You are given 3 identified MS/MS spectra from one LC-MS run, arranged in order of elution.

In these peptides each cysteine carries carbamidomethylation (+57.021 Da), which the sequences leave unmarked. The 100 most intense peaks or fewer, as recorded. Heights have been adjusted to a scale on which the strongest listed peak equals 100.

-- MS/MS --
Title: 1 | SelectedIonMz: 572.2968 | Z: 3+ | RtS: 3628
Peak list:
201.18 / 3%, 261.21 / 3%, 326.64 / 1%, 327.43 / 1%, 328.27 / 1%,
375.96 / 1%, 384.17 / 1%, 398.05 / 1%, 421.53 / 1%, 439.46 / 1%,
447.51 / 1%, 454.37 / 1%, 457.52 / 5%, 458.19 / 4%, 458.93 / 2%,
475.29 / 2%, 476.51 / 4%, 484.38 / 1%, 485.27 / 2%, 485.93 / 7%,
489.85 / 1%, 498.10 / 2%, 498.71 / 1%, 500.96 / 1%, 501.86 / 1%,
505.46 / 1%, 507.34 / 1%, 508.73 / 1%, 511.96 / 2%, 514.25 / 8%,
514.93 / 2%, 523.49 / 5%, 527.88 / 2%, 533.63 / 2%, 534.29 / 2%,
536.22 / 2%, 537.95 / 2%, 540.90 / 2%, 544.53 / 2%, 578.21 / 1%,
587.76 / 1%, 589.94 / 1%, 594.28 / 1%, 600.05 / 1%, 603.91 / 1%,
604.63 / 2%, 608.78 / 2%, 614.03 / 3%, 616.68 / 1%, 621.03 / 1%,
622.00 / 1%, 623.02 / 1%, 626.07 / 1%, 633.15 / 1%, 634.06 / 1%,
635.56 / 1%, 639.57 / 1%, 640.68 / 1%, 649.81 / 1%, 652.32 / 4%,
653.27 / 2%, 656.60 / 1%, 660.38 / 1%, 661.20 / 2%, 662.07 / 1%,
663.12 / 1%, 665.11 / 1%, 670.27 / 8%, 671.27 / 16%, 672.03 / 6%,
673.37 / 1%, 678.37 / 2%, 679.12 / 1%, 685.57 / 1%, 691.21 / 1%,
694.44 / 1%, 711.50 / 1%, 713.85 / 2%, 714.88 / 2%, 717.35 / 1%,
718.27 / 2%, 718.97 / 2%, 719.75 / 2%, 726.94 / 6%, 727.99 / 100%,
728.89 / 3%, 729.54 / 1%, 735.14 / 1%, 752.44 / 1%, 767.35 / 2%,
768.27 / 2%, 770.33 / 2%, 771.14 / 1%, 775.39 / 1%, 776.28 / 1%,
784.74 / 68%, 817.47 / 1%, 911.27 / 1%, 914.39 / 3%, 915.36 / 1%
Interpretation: DPSHKVSRDYGVLIE
ID confidence: high
Marked peaks: y2 = 261.21, b12++ = 671.27, b13++ = 727.99, b14++ = 784.74

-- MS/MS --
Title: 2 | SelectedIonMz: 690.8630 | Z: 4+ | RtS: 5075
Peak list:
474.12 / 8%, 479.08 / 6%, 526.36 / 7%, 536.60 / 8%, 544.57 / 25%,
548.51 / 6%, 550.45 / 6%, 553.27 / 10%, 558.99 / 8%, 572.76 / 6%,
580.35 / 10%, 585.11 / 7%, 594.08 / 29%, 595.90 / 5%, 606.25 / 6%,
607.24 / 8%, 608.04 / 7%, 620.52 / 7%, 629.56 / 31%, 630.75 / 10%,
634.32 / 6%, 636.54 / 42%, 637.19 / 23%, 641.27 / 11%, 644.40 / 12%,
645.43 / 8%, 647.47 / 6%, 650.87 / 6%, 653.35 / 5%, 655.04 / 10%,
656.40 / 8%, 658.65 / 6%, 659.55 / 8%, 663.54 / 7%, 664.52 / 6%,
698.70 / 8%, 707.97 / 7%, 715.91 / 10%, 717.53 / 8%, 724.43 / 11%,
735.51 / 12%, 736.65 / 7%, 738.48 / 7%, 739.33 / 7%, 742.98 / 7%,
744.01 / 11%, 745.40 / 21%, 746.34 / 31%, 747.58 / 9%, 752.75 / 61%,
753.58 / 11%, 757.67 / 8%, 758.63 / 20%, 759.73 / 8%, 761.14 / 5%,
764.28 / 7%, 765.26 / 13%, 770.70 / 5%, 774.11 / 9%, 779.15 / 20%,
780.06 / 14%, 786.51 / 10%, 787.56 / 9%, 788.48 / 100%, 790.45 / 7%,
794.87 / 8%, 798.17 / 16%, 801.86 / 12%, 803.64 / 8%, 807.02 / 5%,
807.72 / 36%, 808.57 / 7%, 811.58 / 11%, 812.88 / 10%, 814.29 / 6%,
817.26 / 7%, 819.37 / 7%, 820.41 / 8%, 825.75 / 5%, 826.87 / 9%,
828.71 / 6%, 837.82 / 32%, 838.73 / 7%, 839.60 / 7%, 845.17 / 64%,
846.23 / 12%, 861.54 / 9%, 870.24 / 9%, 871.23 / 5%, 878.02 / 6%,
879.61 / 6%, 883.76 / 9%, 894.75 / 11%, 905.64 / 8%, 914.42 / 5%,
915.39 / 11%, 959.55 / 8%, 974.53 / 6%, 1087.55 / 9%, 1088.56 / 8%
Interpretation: DILQQRGYLVAMTGDGVNDAPSLKKA
ID confidence: high
Marked peaks: y13++ = 636.54, y15++ = 752.75, y17++ = 837.82, y24+++ = 845.17, b8 = 974.53, b9 = 1087.55, b9++ = 544.57, b10++ = 594.08, b11++ = 629.56, b13++ = 745.40, b14++ = 774.11, b5-H2O = 580.35

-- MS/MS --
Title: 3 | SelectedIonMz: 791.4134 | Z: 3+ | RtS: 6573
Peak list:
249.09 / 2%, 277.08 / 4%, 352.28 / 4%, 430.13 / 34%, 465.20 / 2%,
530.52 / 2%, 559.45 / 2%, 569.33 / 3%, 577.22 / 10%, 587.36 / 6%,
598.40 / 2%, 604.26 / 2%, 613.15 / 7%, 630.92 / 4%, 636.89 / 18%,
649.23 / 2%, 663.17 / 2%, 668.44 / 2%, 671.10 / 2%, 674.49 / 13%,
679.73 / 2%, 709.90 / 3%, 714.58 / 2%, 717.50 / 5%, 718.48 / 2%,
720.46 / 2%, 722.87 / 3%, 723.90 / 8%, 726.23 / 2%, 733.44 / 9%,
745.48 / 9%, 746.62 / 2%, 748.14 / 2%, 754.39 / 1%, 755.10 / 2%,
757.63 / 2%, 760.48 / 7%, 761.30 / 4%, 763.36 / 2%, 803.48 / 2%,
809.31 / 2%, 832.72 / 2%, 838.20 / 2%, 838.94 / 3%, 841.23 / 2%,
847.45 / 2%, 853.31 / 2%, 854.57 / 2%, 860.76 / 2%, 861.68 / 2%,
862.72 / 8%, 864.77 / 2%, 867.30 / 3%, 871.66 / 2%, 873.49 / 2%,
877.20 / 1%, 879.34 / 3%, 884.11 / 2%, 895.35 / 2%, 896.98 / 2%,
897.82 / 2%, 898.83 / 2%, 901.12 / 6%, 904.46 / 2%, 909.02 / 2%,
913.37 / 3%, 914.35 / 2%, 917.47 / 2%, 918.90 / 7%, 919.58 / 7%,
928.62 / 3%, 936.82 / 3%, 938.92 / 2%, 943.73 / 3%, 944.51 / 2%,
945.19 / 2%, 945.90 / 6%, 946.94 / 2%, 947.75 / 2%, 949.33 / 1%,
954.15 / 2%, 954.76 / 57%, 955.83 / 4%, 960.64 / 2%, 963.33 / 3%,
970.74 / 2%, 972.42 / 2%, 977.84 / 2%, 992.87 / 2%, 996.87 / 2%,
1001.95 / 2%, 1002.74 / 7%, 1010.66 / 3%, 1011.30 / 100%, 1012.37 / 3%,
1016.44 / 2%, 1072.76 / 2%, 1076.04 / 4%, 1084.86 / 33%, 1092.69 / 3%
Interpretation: DIGFRGVKGTTGTQASFLALFEG
ID confidence: high
Marked peaks: y3 = 352.28, b8 = 873.49, b17++ = 862.72, b20++ = 1011.30, b20+++ = 674.49, b21++ = 1084.86, b13-H2O++ or b19+++ = 636.89, b7 or b15++ = 745.48, b19++ or y9 = 954.76

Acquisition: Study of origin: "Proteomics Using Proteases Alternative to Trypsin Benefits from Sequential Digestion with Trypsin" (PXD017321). Sample from Schizosaccharomyces pombe OY26. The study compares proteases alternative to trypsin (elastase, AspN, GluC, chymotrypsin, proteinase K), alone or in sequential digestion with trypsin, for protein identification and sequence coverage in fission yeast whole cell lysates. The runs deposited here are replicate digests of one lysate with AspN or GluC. Cells lysed in RIPA with protease inhibitors, short in-gel run on 4-12% Bis-Tris gel, reduction/alkylation, in-gel digestion (AspN or GluC, 16 h), C18 StageTip desalting; nanoLC C18 110 min gradient, Orbitrap Elite, top-20 CID in ion trap. Protease: Asp-N. Note that the data were acquired on LTQ Orbitrap Elite with CID fragmentation. Expect fragment mass errors of up to 0.5 m/z.